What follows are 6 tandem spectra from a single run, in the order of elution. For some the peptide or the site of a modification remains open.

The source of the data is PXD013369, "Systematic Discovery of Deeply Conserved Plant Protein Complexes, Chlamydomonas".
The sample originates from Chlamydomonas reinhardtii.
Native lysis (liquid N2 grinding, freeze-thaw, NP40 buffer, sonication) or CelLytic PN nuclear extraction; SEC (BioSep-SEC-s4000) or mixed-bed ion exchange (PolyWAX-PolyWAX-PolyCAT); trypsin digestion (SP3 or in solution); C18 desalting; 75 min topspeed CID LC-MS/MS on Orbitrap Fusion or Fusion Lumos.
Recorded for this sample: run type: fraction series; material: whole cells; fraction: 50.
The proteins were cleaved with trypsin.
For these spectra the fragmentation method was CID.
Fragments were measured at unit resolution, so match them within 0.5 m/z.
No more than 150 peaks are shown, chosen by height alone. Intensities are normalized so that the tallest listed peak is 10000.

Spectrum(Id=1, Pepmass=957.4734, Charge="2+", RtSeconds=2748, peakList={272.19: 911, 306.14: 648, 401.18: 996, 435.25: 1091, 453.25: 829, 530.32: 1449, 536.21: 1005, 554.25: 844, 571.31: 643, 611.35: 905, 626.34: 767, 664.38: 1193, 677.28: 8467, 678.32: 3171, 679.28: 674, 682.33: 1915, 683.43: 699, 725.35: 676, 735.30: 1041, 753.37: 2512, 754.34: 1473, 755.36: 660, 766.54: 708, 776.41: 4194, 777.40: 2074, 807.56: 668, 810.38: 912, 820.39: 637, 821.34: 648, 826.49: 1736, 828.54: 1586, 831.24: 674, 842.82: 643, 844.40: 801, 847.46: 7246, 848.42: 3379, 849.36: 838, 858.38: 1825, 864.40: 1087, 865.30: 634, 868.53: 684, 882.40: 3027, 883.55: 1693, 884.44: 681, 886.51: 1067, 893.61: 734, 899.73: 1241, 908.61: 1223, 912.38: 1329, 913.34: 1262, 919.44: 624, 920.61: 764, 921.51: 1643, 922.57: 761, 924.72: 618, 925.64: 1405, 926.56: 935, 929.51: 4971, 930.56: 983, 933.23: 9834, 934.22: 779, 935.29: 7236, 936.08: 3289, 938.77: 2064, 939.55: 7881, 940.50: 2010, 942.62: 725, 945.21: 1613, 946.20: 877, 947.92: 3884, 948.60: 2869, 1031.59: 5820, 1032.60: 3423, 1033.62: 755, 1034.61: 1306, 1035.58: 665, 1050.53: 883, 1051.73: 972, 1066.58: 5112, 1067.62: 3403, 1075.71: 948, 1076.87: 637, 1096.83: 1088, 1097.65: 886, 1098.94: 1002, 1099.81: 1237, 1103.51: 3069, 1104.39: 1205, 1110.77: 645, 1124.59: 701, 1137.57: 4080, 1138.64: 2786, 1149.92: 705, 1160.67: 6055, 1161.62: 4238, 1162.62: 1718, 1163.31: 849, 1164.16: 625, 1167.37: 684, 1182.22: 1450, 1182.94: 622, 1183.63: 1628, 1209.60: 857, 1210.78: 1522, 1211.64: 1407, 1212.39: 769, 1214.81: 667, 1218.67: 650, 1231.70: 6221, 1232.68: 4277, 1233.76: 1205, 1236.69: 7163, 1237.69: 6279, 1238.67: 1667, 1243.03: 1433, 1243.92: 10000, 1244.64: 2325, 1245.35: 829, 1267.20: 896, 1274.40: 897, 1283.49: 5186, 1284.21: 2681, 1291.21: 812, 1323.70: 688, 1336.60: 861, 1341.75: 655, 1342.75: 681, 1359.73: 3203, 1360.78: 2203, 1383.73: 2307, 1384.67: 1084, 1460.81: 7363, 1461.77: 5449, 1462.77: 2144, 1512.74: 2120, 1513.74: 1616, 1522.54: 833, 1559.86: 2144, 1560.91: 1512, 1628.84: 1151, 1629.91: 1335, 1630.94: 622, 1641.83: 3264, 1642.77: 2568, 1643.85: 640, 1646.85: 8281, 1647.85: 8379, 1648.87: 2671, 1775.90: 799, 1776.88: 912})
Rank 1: HESVTQAEALAVFEEPR at M+1, confident
Explained peaks: 272.19 y2, 401.18 y3, 530.32 y4, 677.28 y5, 776.41 y6, 847.46 y7, 1031.59 y9, 1160.67 y10, 1231.70 y11, 1359.73 y12, 1460.81 y13, 1559.86 y14, 1646.85 y15, 1775.90 y16, 453.25 b4, 554.25 b5, 682.33 b6, 753.37 b7, 882.40 b8, 1066.58 b10, 1137.57 b11, 1236.69 b12, 1383.73 b13, 1512.74 b14, 1641.83 b15, 942.62 y8-H2O, 1341.75 y12-H2O, 1342.75 y12-NH3, 1628.84 y15-H2O, 435.25 b4-H2O, 536.21 b5-H2O, 664.38 b6-H2O, 735.30 b7-H2O, 864.40 b8-H2O, 1218.67 b12-H2O, 725.35 a7, 947.92 parent-H2O++, 678.32 y5 13C, 683.43 b6 13C, 754.34 b7 13C, 777.40 y6 13C, 848.42 y7 13C, 865.30 b8-H2O 13C, 883.55 b8 13C, 1032.60 y9 13C, 1067.62 b10 13C, 1138.64 b11 13C, 1161.62 y10 13C, 1232.68 y11 13C, 1237.69 b12 13C, 1360.78 y12 13C, 1384.67 b13 13C, 1461.77 y13 13C, 1513.74 b14 13C, 1560.91 y14 13C, 1642.77 b15 13C, 1647.85 y15 13C, 1776.88 y16 13C

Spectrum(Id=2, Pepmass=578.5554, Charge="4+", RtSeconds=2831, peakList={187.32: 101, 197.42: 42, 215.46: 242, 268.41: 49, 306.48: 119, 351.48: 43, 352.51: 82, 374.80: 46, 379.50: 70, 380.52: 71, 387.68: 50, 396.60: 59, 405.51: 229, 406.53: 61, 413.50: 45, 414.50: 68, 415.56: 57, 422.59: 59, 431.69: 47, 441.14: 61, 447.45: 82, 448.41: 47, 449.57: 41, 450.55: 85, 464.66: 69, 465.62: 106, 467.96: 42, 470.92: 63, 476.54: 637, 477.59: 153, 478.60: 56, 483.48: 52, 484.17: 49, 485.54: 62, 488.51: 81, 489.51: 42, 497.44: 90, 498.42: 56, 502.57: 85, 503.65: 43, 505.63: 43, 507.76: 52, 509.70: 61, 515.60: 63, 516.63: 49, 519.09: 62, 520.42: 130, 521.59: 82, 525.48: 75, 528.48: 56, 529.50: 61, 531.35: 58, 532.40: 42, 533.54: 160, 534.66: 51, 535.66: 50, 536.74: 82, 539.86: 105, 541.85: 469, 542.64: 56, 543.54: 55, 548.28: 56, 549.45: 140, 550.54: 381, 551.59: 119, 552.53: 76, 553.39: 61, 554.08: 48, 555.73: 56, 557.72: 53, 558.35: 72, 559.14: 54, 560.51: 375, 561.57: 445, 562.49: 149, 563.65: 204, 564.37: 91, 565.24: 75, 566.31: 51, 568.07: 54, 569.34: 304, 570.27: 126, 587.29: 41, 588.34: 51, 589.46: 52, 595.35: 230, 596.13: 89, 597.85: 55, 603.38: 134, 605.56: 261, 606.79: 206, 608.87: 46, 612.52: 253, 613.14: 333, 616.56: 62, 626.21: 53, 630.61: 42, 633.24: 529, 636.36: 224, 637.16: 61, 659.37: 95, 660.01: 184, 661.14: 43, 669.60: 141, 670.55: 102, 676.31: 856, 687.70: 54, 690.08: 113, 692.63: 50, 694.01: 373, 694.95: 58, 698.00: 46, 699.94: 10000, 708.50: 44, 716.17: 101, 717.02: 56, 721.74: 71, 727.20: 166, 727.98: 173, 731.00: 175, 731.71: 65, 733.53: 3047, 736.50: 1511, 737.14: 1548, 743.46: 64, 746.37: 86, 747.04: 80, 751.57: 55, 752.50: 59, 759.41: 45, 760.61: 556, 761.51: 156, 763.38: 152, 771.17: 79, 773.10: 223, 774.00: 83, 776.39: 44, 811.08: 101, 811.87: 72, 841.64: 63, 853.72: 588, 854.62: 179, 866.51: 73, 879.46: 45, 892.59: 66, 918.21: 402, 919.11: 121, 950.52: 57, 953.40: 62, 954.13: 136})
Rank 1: LTAEITHNLTRPTAWEAVMR at M+1, fairly confident
Explained peaks: 405.51 y3, 476.54 y4, 605.56 y5, 773.10 y13++, 595.35 y15+++, 733.53 y19+++, 215.46 b2, 760.61 b14++, 853.72 b15++, 918.21 b16++, 406.53 y3 13C, 477.59 y4 13C

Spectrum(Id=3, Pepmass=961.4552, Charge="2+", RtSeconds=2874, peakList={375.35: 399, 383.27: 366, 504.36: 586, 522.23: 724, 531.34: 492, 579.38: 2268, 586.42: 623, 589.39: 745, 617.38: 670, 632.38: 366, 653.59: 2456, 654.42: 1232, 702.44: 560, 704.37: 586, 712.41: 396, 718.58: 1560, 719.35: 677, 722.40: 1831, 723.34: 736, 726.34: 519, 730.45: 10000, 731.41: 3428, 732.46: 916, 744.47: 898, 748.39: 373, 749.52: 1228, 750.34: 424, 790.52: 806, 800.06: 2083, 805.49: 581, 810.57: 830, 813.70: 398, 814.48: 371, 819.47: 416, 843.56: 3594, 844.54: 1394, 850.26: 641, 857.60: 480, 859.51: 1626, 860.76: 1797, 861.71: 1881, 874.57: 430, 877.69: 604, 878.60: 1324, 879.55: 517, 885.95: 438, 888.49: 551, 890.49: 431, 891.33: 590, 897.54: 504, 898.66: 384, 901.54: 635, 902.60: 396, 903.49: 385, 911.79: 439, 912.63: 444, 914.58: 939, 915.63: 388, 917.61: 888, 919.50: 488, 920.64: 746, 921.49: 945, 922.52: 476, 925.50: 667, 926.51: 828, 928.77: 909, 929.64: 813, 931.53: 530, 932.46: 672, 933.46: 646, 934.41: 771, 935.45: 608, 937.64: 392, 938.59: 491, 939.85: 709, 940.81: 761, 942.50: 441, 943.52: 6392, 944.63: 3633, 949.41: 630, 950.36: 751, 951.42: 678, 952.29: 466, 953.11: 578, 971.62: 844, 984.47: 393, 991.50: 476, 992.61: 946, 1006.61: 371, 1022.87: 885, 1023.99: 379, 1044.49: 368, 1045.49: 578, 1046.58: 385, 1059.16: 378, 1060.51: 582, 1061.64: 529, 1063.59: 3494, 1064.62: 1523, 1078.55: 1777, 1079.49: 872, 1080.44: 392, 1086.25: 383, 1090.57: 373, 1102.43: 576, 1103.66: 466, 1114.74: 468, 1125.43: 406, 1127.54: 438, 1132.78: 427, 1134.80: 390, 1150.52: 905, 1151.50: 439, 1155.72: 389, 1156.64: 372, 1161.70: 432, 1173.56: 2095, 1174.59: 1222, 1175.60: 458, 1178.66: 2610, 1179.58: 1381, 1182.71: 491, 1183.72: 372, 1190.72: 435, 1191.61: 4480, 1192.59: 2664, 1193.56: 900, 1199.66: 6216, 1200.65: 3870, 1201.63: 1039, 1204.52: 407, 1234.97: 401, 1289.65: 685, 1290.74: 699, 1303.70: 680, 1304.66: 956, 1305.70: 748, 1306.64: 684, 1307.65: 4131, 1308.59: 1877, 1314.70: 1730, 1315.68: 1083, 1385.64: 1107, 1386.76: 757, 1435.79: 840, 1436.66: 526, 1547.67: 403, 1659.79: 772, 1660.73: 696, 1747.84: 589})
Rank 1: TVTSM(+15.99)ADPMQLPEEISR at M+1, confident
Explained peaks: 375.35 y3, 504.36 y4, 730.45 y6, 843.56 y7, 971.62 y8, 1199.66 y10, 1314.70 y11, 1385.64 y12, 810.57 y14++, 722.40 b7, 819.47 b8, 950.36 b9, 1078.55 b10, 1191.61 b11, 1659.79 b15, 712.41 y6-H2O, 589.39 b6-H2O, 704.37 b7-H2O, 932.46 b9-H2O, 1060.51 b10-H2O, 1173.56 b11-H2O, 579.38 a6, 723.34 b7 13C, 731.41 y6 13C, 844.54 y7 13C, 1079.49 b10 13C, 1192.59 b11 13C, 1200.65 y10 13C, 1315.68 y11 13C, 1386.76 y12 13C, 1660.73 b15 13C

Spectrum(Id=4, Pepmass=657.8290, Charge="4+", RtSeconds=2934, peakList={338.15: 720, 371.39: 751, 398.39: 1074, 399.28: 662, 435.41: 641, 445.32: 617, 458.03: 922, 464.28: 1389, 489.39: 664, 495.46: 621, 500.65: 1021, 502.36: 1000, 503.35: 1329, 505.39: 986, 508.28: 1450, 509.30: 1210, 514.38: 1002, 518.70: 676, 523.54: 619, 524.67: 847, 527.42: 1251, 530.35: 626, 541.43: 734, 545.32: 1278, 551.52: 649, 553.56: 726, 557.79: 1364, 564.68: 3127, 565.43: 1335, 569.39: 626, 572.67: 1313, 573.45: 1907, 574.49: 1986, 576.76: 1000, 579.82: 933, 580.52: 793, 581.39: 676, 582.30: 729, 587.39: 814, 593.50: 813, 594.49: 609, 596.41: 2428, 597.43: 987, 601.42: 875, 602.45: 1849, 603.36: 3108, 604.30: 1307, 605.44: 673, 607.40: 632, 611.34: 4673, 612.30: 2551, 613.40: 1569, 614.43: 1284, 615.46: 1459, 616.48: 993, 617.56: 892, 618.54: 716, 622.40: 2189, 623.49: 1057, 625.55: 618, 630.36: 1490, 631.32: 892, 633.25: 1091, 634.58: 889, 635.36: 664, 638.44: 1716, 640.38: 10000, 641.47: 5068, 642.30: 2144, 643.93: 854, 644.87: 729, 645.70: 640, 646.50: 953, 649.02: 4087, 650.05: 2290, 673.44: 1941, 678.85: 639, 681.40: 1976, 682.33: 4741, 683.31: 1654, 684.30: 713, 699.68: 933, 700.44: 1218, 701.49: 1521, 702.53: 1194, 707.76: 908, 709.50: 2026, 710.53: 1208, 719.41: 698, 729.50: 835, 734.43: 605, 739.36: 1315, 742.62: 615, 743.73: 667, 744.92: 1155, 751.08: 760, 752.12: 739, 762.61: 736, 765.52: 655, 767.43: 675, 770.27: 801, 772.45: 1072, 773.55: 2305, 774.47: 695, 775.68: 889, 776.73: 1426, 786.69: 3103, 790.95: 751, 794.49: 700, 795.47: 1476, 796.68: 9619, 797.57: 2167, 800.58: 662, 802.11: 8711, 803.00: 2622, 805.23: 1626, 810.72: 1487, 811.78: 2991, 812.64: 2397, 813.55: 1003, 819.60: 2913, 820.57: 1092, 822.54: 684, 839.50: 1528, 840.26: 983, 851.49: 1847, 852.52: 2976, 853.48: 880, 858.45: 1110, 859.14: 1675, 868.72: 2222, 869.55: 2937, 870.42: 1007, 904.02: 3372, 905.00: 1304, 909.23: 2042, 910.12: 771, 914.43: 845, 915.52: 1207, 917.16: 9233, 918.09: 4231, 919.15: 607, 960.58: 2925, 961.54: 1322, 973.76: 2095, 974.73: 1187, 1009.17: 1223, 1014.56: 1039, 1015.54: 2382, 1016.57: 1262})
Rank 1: GVTRPYTADDDGKFVPIIAFEC(+57.02)R at M+1, leaning
Explained peaks: 464.28 y3, 611.34 y4, 682.33 y5, 795.47 y6, 596.41 b11++, 917.16 b17++, 973.76 b18++, 1009.17 b19++, 683.31 y5 13C

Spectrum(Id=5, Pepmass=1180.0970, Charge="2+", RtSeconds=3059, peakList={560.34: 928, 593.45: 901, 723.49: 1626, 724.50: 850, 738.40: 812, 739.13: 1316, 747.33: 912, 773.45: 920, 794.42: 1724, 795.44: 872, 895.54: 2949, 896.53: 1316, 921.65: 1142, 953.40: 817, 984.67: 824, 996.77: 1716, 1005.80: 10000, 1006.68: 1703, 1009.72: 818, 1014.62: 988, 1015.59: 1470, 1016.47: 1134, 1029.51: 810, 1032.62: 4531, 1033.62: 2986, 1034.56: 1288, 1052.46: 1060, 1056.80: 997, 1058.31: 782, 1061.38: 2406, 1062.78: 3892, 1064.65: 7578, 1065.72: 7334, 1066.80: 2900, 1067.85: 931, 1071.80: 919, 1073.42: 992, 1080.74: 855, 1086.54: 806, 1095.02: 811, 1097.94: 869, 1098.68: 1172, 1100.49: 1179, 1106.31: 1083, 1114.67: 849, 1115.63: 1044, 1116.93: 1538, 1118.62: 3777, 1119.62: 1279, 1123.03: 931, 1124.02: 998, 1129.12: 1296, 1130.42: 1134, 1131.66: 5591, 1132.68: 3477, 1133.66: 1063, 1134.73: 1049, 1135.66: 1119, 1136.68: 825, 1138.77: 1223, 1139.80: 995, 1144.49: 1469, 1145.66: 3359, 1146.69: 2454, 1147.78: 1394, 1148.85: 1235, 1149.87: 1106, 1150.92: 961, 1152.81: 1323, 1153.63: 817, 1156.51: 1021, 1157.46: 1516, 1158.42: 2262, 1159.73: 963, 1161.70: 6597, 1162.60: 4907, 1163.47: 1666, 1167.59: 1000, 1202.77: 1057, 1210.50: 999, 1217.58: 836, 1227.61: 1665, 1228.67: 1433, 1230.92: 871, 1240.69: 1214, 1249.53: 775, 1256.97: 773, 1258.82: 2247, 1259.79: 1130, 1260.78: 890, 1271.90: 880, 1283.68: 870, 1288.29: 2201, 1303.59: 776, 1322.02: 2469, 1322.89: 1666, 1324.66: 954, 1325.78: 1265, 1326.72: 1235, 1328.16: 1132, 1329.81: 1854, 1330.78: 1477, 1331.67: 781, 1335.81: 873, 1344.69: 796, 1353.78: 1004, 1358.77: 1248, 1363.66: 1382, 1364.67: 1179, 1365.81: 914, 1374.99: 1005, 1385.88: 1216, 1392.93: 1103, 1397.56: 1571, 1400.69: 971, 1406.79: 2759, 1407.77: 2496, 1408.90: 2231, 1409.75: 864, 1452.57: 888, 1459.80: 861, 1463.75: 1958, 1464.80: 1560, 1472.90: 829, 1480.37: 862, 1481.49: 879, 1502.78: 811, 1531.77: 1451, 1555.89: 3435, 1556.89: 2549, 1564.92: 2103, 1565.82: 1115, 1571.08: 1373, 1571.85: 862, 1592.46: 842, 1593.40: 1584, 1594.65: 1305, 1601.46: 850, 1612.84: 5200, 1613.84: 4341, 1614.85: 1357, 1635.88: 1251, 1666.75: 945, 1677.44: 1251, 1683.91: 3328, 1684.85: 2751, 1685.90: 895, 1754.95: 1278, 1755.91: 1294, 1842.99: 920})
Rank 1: YGQPASAAGPEALLHTAYTNLGR at M+1, confident
Explained peaks: 560.34 y5, 723.49 y6, 794.42 y7, 895.54 y8, 1032.62 y9, 1145.66 y10, 1258.82 y11, 1329.81 y12, 1555.89 y14, 1612.84 y15, 1683.91 y16, 1754.95 y17, 921.65 y18++, 1005.80 y20++, 1029.51 b11, 1100.49 b12, 1463.75 b15, 1564.92 b16, 1635.88 b17, 1015.59 y9-NH3, 1240.69 y11-H2O, 724.50 y6 13C, 795.44 y7 13C, 896.53 y8 13C, 1016.47 y9-NH3 13C, 1033.62 y9 13C, 1146.69 y10 13C, 1259.79 y11 13C, 1330.78 y12 13C, 1464.80 b15 13C, 1556.89 y14 13C, 1565.82 b16 13C, 1613.84 y15 13C, 1684.85 y16 13C, 1755.91 y17 13C

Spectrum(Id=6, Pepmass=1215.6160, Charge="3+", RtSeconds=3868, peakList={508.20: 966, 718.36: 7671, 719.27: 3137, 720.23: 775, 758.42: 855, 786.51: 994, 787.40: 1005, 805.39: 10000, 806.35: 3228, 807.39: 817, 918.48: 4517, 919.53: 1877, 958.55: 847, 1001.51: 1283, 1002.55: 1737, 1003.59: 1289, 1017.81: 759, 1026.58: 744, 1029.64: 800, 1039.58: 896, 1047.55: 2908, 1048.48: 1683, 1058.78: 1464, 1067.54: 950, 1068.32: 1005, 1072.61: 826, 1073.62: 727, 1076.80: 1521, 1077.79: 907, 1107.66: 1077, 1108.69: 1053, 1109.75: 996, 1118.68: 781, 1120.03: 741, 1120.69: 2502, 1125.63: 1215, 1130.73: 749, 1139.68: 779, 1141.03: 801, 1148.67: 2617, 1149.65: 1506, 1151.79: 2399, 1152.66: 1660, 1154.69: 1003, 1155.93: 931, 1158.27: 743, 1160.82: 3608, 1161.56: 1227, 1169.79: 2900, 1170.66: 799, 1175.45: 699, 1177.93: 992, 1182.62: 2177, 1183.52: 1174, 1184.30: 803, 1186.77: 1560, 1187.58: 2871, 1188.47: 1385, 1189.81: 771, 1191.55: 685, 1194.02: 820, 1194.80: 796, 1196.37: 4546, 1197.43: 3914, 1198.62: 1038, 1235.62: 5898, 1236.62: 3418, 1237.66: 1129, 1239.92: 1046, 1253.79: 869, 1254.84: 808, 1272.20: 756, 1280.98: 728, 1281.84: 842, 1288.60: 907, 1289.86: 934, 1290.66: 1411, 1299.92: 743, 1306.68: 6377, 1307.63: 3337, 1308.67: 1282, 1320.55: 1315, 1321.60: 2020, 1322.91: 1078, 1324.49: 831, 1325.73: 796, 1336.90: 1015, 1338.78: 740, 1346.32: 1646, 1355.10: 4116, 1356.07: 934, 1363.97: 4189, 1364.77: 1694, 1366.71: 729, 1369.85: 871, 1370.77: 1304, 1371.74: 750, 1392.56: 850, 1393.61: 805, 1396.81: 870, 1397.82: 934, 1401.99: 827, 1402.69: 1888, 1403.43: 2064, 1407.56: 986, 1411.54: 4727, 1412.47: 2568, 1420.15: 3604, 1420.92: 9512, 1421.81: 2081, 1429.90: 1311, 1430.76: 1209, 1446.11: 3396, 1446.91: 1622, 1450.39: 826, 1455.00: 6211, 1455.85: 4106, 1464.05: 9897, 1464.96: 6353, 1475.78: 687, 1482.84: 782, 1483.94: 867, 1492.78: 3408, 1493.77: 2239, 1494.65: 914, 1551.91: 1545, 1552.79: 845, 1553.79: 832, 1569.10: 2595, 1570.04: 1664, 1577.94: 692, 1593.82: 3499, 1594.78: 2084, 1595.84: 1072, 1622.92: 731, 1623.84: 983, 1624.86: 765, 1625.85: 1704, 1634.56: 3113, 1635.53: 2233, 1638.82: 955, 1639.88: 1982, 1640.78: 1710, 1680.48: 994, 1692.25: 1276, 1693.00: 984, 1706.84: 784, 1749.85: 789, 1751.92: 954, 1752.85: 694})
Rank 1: KDALLGSTPELQAQVAEWLTWASTELSPLMDDK at M+1, confident
Explained peaks: 508.20 y4, 718.36 y6, 805.39 y7, 918.48 y8, 1047.55 y9, 1148.67 y10, 1235.62 y11, 1306.68 y12, 1492.78 y13, 1593.82 y14, 1706.84 y15, 1160.82 y20++, 1196.37 y21++, 1429.90 y25++, 786.51 b8, 1125.63 b11, 1253.79 b12, 1551.91 b15, 1622.92 b16, 1751.92 b17, 1076.80 b20++, 1169.79 b21++, 1363.97 b25++, 1420.15 b26++, 1464.05 b27++, 1569.10 b29++, 1634.56 b30++, 787.40 y7-H2O, 1288.60 y12-H2O, 1475.78 y13-NH3, 1107.66 b11-H2O, 1455.00 b27-H2O++, 719.27 y6 13C, 806.35 y7 13C, 919.53 y8 13C, 1048.48 y9 13C, 1149.65 y10 13C, 1236.62 y11 13C, 1254.84 b12 13C, 1307.63 y12 13C, 1493.77 y13 13C, 1552.79 b15 13C, 1594.78 y14 13C, 1752.85 b17 13C